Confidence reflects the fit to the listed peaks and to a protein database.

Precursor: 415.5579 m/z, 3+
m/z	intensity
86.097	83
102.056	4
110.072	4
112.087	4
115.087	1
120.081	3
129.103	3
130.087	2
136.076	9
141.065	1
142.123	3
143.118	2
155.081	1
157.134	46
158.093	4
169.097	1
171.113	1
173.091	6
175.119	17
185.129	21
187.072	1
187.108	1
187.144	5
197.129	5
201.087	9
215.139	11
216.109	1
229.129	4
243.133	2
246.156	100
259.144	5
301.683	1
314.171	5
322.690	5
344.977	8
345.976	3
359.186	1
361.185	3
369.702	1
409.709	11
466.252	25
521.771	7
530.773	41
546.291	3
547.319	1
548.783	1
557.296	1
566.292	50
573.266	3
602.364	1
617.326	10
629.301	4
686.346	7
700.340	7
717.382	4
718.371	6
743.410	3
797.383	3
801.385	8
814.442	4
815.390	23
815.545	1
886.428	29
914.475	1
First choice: LAELTAERDAR 99%
Mods: none; Formula: C51H89N17O19; Monoisotopic mass: 1243.6521 Da; Backbone bonds with an ion: 9 of 10; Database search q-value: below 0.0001; Protein's organism: Frankia alni; Observed mass: 1243.652 Da; Order not fixed by the main ion series: A6-E7
Identified fragments:
86.097	83	imm. L/I
102.056	4	imm. E
110.072	4	?
112.087	4	imm. R-NH3
115.087	1	?
120.081	3	?
129.103	3	?
130.087	2	?
136.076	9	?
141.065	1	?
142.123	3	?
143.118	2	?
155.081	1	int. TA-H2O
157.134	46	a2
158.093	4	y1-NH3
169.097	1	?
171.113	1	?
173.091	6	int. TA
175.119	17	y1
185.129	21	b2
187.072	1	int. DA
187.108	1	?
187.144	5	int. LT-CO
197.129	5	int. LT-H2O
201.087	9	int. AE
215.139	11	int. LT
216.109	1	?
229.129	4	y2-NH3
243.133	2	int. EL
246.156	100	y2
259.144	5	y4++
301.683	1	?
314.171	5	b3
322.690	5	?
344.977	8	?
345.976	3	?
359.186	1	y6++
361.185	3	y3
369.702	1	?
409.709	11	y7++
466.252	25	y8++
521.771	7	y9-H2O++
530.773	41	y9++
546.291	3	?
547.319	1	?
548.783	1	?
557.296	1	?
566.292	50	y10++
573.266	3	?
602.364	1	?
617.326	10	?
629.301	4	y5-NH3
686.346	7	?
700.340	7	y6-NH3
717.382	4	?
718.371	6	?
743.410	3	?
797.383	3	?
801.385	8	y7-NH3
814.442	4	?
815.390	23	?
815.545	1	?
886.428	29	?
914.475	1	y8-NH3

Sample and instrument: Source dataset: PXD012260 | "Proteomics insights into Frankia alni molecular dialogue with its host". Sample source (organism): Frankia alni ACN14a. The sample: strain: ACN14a. The proteins were cleaved with trypsin. Spectra from Q Exactive.